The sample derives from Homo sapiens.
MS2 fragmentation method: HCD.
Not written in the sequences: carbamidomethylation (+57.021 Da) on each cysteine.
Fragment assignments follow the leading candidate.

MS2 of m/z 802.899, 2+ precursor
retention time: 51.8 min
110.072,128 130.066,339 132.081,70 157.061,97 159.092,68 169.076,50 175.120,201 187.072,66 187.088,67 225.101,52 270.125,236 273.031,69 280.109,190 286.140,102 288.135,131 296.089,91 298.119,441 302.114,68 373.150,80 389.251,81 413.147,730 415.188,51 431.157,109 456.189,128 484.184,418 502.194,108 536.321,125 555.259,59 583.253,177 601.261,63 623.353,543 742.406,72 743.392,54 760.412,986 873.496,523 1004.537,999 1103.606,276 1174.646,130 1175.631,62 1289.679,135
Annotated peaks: 175.120: y1 +R; 389.251: y3 +TL; 536.321: y4 +F; 623.353: y5 +S; 760.412: y6 +H; 873.496: y7 +L; 1004.537: y8 +M; 1103.606: y9 +V; 1174.646: y10 +A; 1289.679: y11 +D; 431.157: b3 +EWD; 502.194: b4 +A; 601.261: b5 +V; 742.406: y6-H2O; 743.392: y6-NH3; 298.119: b2-H2O; 413.147: b3-H2O; 484.184: b4-H2O; 583.253: b5-H2O; 288.135: a2; 187.072: int. DA; 225.101: int. HS; 286.140: int. DAV; 302.114: int. WD; 373.150: int. WDA; 110.072: immonium H; 159.092: immonium W
Matches:
- EWDAVMLHSFTLR (confidence 99%)
Mods: none
Formula: C73H109N19O20S
Calculated monoisotopic mass: 1603.7817 Da
Intensity explained: 82%
Bonds covered: 10 of 12
Species: Homo sapiens
Order not fixed by the main ion series: E1-W2, T11-L12